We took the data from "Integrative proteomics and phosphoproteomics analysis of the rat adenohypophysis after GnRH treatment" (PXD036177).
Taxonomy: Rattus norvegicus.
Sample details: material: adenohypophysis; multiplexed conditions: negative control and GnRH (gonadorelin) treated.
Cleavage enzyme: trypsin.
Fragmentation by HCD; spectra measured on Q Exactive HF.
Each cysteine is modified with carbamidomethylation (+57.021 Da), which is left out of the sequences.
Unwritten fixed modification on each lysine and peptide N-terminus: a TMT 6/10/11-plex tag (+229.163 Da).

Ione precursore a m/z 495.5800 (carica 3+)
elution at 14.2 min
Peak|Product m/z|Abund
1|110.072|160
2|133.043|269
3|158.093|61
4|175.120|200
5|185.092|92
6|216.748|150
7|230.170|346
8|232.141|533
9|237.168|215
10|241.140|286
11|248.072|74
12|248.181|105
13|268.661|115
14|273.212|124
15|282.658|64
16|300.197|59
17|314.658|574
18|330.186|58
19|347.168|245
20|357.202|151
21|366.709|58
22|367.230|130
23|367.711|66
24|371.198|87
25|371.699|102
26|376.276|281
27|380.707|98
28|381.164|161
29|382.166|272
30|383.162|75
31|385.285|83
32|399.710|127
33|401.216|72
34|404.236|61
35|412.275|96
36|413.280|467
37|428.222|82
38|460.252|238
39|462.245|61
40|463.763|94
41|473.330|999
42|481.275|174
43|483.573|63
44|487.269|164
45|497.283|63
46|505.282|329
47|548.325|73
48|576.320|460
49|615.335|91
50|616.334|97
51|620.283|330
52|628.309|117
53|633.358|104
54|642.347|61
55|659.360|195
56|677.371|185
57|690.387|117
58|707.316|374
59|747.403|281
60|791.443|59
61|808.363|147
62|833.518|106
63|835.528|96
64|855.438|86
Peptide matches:
* SSTATTSCIN[+0.9840]GR (very high)
Modifications: deamidation on N10
Elemental formula: C55[13C]4H102N17[15N]O24S
Monoisotopic mass: 1483.7140 Da
Bond coverage: 10 of 11
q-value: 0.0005
Protein's organism: Rattus norvegicus
Order not fixed by the main ion series: S1-S2
Labelled peaks: imm(C(cam)) (133.04) | y_1-NH3+ (158.09) | y_1+ (175.12) | intact tag (230.17) | y_2+ (232.14) | y_3+ (347.17) | b_2+ (404.24) | y_4+ (460.25) | b_3-H2O+ (487.27) | b_3+ (505.28) | a_4+ (548.33) | b_4+ (576.32) | y_5+ (620.28) | b_5-H2O+ (659.36) | b_5+ (677.37) | y_6+ (707.32) | y_7+ (808.36)